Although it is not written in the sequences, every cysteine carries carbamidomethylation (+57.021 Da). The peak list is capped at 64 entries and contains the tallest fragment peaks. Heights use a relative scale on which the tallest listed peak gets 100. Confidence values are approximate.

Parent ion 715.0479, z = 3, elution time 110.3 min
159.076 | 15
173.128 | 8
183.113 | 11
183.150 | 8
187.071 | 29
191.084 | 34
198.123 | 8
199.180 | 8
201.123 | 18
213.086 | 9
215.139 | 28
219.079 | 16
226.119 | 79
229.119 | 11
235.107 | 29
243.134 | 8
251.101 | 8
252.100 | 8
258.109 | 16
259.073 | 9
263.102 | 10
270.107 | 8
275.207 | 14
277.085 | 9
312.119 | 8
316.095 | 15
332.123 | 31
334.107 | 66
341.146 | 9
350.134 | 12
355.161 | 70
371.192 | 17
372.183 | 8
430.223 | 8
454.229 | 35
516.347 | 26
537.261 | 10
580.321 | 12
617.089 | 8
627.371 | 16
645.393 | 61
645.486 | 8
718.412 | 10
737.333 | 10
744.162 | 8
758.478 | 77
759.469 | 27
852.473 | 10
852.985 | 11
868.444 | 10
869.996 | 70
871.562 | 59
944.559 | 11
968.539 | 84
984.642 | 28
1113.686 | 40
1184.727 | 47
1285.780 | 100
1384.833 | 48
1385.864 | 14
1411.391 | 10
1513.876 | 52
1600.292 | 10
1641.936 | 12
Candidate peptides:
  GEM(+15.99)APQEVTAELLIEQIKK (almost certain)
PTMs: oxidation on M3
Theoretical neutral mass: 2142.1242 Da
Cleavages seen: 15 of 18
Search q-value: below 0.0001
Source protein: Adk (MEDL_29459, A0A8S3S612)
Matched peaks:
159.076 | 15 = a2
173.128 | 8 = VT-CO internal
183.113 | 11 = VT-H2O internal
183.150 | 8 = unassigned
187.071 | 29 = b2
191.084 | 34 = M(+15.99)A-CO internal
198.123 | 8 = PQ-CO internal
199.180 | 8 = unassigned
201.123 | 18 = VT internal
213.086 | 9 = unassigned
215.139 | 28 = EL-CO internal
219.079 | 16 = M(+15.99)A internal
226.119 | 79 = PQ internal
229.119 | 11 = EV internal
235.107 | 29 = unassigned
243.134 | 8 = EL internal
251.101 | 8 = unassigned
252.100 | 8 = unassigned
258.109 | 16 = QE internal
259.073 | 9 = EM(+15.99)-H2O internal
263.102 | 10 = unassigned
270.107 | 8 = b3-CH4SO
275.207 | 14 = y2
277.085 | 9 = EM(+15.99) internal
312.119 | 8 = unassigned
316.095 | 15 = b3-H2O
332.123 | 31 = unassigned
334.107 | 66 = b3
341.146 | 9 = b4-CH4SO
350.134 | 12 = unassigned
355.161 | 70 = PQE internal
371.192 | 17 = IEQ internal
372.183 | 8 = unassigned
430.223 | 8 = unassigned
454.229 | 35 = PQEV internal
516.347 | 26 = y4
537.261 | 10 = unassigned
580.321 | 12 = unassigned
617.089 | 8 = unassigned
627.371 | 16 = y5-H2O
645.393 | 61 = y5
645.486 | 8 = unassigned
718.412 | 10 = unassigned
737.333 | 10 = unassigned
744.162 | 8 = unassigned
758.478 | 77 = y6
759.469 | 27 = unassigned
852.473 | 10 = unassigned
852.985 | 11 = unassigned
868.444 | 10 = unassigned
869.996 | 70 = y15++
871.562 | 59 = y7
944.559 | 11 = unassigned
968.539 | 84 = unassigned
984.642 | 28 = y8
1113.686 | 40 = y9
1184.727 | 47 = y10
1285.780 | 100 = y11
1384.833 | 48 = y12
1385.864 | 14 = unassigned
1411.391 | 10 = unassigned
1513.876 | 52 = y13
1600.292 | 10 = unassigned
1641.936 | 12 = y14

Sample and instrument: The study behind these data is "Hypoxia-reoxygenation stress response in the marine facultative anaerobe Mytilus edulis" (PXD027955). The biological source of the sample is Mytilus edulis. Conditions of this sample: material: digestive gland mitochondria; extract: phosphoprotein enrichment; treatment: hypoxia-reoxygenation (10 min anoxia, 15 min reoxygenation). Proteins were subjected to digestion with trypsin. MS instrument: Q Exactive.